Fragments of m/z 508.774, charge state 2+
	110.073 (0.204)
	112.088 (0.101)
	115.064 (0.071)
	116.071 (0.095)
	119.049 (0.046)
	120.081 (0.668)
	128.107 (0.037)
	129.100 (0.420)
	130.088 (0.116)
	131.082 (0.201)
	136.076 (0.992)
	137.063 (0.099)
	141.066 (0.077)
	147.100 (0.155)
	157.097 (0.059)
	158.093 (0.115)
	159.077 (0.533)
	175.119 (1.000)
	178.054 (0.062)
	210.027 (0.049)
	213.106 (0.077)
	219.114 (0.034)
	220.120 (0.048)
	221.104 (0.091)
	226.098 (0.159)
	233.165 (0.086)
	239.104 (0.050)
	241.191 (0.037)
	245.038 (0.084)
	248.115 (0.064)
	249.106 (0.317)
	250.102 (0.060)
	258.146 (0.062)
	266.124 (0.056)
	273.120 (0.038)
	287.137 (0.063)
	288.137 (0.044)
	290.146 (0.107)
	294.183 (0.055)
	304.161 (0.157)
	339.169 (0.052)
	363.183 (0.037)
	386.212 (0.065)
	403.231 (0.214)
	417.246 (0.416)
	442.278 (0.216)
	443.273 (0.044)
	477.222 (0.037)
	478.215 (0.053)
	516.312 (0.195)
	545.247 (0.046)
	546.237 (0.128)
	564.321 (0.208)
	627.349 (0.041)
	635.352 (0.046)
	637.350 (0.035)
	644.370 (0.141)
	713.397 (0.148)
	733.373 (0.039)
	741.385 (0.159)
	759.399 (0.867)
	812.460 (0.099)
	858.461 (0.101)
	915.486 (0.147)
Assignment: KELDNLER
Probability correct: 0.65
Runners-up: SVADINEIR (prob. 0.15); KEDLNLER (prob. 0.10)
Labelled peaks, taking the likeliest candidate:
y1: 175.119
y2: 304.161
y3: 417.246
y6: 759.399
b2: 258.146
y1-NH3: 158.093
y2-NH3: 287.137
y6-H2O: 741.385
R-NH3 immonium: 112.088

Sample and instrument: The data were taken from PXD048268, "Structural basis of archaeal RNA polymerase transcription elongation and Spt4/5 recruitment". Sample organism: Pyrococcus furiosus. His-tag pulldown on MagneHis beads from lysed cells, acetone precipitation, SDS-PAGE with 23 gel slices, in-gel trypsin digestion, C18 nanoLC, Q Exactive HF DDA Top30; Mascot-merged results per lane. Recorded for this sample: material: His-tag affinity eluate from cell lysate; genotype: His-tagged rpoD (RNA polymerase subunit D); treatment: pulldown bait: His-tagged RNA polymerase; time: 12 hours growth; medium: half-strength SME with yeast extract, peptone, pyruvate; setting: 95 °C, anaerobic. Digestion of the proteins employed trypsin. The experiment used Q Exactive HF as its mass spectrometer.